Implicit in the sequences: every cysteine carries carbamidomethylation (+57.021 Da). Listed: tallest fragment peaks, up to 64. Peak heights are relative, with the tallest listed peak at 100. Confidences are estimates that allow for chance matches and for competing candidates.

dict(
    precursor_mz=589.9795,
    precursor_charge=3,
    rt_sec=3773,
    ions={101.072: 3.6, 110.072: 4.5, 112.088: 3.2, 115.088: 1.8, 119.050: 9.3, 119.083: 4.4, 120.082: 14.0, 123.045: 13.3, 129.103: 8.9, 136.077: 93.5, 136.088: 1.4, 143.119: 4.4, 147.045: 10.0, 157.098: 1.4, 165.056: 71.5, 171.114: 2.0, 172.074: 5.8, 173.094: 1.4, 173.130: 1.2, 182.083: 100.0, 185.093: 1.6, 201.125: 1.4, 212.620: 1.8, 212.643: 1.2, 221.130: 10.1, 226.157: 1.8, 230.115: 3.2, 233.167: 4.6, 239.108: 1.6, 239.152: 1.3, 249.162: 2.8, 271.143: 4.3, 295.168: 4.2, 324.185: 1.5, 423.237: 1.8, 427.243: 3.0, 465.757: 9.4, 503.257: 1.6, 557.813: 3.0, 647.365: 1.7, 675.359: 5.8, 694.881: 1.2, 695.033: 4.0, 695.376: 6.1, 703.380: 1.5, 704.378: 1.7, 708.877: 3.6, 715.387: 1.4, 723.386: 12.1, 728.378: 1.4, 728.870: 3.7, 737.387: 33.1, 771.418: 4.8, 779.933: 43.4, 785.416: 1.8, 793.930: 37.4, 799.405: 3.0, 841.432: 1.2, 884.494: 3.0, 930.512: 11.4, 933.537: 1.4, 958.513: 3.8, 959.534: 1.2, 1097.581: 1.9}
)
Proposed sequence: NGVRTFPSVRQSSGLY
Estimated confidence: 0.99
Modifications: none | Calculated monoisotopic mass: 1766.9064 Da | Error: +5.8 ppm | Explained intensity: 57% | Bond coverage: 9 of 15 | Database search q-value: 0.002 | Measured neutral mass: 1766.917 Da | Order taken from the database: N1-G2, T5-F6, P7-V9, Q11-S13
Peak annotations:
- 101.072: imm Q
- 112.088: imm R-17
- 120.082: imm F
- 129.103: int(GV-28)
- 136.077: imm Y
- 143.119: int(GL-28)
- 157.098: int(GV)
- 171.114: int(GL)
- 172.074: b2
- 182.083: y1
- 185.093: int(PS)
- 271.143: b3
- 295.168: y2
- 427.243: b4
- 557.813: b10(2+)
- 647.365: a6
- 675.359: b6
- 708.877: b13(2+)
- 728.378: b14-18(2+)
- 728.870: b14-17(2+)
- 737.387: b14(2+)
- 785.416: b15-17(2+)
- 793.930: b15(2+)
- 841.432: b8-18
- 958.513: b9

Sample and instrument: The specimen is from Oryctolagus sp. 'Rabbit_OD'. Recorded for this sample: material: purified SUMO-remnant antibody; treatment: cross-linked with NQTGG peptide (DSS). The sample was digested using chymotrypsin.